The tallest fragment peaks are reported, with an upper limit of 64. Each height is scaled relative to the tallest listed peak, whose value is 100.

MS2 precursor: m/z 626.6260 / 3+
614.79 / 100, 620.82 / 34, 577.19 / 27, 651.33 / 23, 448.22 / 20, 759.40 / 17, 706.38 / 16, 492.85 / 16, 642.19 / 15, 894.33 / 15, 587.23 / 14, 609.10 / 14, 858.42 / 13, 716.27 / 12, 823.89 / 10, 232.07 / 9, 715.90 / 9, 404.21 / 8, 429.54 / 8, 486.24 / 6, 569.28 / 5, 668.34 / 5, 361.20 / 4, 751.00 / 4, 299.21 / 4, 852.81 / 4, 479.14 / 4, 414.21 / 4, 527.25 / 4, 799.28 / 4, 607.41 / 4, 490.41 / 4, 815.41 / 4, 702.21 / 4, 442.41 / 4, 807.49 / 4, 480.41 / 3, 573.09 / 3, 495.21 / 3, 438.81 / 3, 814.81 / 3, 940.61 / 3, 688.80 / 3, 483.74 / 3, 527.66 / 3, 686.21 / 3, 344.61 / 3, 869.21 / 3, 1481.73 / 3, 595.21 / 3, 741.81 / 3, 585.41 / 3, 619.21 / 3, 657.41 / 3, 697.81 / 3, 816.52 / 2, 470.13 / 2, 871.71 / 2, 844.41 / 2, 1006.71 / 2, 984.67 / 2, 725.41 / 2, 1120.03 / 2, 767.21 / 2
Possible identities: {"GKDIESQLLSTEESEGR": "99%"}
Modified residues: none
Chemical formula: C76H128N22O33
Monoisotopic mass: 1876.9014 Da
Bonds covered: 9 of 16
Protein's organism: Desulfonema magnum
Neutral mass: 1876.856 Da
Peak labels:
* 620.82 = precursor-H2O^3
* 577.19 = y5
* 651.33 = b12^2
* 448.22 = y4
* 759.40 = b14^2
* 706.38 = y6
* 492.85 = b9^2
* 642.19 = b12-H2O^2
* 894.33 = y8
* 587.23 = b11^2
* 716.27 = b13^2
* 823.89 = b15^2
* 232.07 = y2
* 404.21 = y7^2
* 668.34 = y12^2
* 361.20 = y3
* 414.21 = b4
* 527.25 = b10-H2O^2
* 495.21 = y9-H2O^2
* 483.74 = b9-H2O^2

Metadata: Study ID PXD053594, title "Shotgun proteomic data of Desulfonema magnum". The biological source of the sample is Desulfonema magnum str. Montpellier. Sample details: material: cells; medium: propionate; extract: whole-cell lysate, in-solution tryptic digest (shotgun). Digested with trypsin. Instrument = Bruker Daltonics amaZon series. Fragment masses are of low resolution, good to about 0.5 m/z.